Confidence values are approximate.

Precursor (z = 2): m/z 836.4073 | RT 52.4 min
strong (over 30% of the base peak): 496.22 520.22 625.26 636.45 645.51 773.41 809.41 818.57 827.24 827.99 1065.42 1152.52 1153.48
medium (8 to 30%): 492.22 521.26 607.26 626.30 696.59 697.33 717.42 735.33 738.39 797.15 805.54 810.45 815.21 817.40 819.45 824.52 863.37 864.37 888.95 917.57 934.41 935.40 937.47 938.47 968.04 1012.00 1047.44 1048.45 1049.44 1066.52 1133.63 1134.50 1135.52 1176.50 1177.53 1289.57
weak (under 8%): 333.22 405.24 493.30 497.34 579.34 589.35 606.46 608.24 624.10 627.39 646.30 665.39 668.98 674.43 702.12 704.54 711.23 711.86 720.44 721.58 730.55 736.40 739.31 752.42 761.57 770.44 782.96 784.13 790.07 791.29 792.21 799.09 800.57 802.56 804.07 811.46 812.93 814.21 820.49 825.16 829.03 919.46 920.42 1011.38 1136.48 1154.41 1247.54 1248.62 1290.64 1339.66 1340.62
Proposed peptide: (-17.03)-QGTIHSQQAIEYGTR
Match confidence: 99%
Cleavages seen: 10 of 14
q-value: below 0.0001
Order not fixed by the main ion series: Q1-G2, T3-I4, G13-R15
Assignments:
333.22,y3
496.22,y4
625.26,y5
738.39,y6
809.41,y7
405.24,y7²⁺
937.47,y8
1065.42,y9
1152.52,y10
1289.57,y11
645.51,y11²⁺
752.42,y13²⁺
520.22,b5
607.26,b6
735.33,b7
863.37,b8
934.41,b9
1047.44,b10
1176.50,b11
1339.66,b12
791.29,y7-H2O
919.46,y8-H2O
920.42,y8-NH3
1135.52,y10-NH3
636.45,y11-H2O²⁺
492.22,a5
579.34,a6
827.24,prec-H2O²⁺
497.34,y4+i
521.26,b5+i
626.30,y5+i
736.40,b7+i
739.31,y6+i
810.45,y7+i
864.37,b8+i
935.40,b9+i
938.47,y8+i
1066.52,y9+i
1136.48,y10-NH3+i
1153.48,y10+i
1177.53,b11+i
1290.64,y11+i
1340.62,b12+i

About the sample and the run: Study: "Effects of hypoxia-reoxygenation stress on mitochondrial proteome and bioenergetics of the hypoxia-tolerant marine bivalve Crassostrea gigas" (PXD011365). Sample species: Magallana gigas. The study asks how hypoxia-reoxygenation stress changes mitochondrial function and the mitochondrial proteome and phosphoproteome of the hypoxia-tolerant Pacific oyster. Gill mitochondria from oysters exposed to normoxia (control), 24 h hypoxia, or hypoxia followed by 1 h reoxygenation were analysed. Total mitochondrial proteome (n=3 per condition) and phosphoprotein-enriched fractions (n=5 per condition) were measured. Sample details: material: gill mitochondria; extract: phosphoprotein-enriched mitochondrial proteins. Protein digestion was performed with trypsin. The data were collected using CID fragmentation. The fragment scans are low resolution (about ±0.5 m/z).